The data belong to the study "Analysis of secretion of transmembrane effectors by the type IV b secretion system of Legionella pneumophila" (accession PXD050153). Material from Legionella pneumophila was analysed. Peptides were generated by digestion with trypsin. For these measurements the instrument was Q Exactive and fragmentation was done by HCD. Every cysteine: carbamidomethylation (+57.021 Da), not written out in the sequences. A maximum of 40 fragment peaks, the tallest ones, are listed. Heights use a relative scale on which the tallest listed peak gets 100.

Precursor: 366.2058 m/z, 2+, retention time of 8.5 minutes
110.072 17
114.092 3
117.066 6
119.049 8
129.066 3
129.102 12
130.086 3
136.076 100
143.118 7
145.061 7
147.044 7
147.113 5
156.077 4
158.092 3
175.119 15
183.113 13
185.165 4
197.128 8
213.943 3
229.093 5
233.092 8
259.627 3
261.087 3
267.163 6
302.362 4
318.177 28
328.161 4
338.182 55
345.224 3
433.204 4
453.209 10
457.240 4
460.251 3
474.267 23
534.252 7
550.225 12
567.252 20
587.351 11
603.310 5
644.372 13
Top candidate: SGINNVK [95%]
Elemental formula: C30H54N10O11
Calculated mass: 730.3974 Da
Error: -0.4 ppm
Bond coverage: 4 of 6
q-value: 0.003
From protein: 2-oxoglutarate dehydrogenase E1 component (JBJ86_08275, A0AAN5PGQ1)
Position in protein: 252-258
Protein's organism: Legionella pneumophila
Neutral mass: 730.397 Da
Peak annotations: 117.066 [a2], 129.102 [y1-H2O], 130.086 [y1-NH3], 145.061 [b2], 147.113 [y1], 457.240 [y4-NH3], 474.267 [y4], 587.351 [y5], 644.372 [y6]